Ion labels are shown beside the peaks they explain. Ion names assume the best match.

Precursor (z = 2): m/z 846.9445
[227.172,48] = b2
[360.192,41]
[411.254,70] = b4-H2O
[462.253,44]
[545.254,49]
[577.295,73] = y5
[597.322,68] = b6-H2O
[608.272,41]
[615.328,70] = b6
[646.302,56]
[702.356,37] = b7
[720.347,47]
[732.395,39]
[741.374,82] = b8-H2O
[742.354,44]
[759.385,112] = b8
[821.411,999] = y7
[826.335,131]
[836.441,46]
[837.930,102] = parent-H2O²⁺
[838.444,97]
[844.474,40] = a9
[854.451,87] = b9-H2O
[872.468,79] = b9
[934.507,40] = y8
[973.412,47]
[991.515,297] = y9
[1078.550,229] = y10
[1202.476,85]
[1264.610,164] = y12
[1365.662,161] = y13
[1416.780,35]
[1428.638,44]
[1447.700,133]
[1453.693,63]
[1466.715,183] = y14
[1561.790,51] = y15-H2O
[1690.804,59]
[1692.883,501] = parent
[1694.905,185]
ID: LLTTGESGLPFSTVDR
How sure: confident
Modified residues: none
Formula: C74H121N19O26
Theoretical neutral mass: 1691.8730 Da
Precursor error: +0.8 ppm
Backbone bonds with an ion: 8 of 15
Order not shown by the fragments: G5-E6, P10-F11, S12-R16

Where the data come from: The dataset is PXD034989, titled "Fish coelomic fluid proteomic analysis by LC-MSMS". Proteolysis: trypsin. Measurements were performed with timsTOF Pro as the instrument.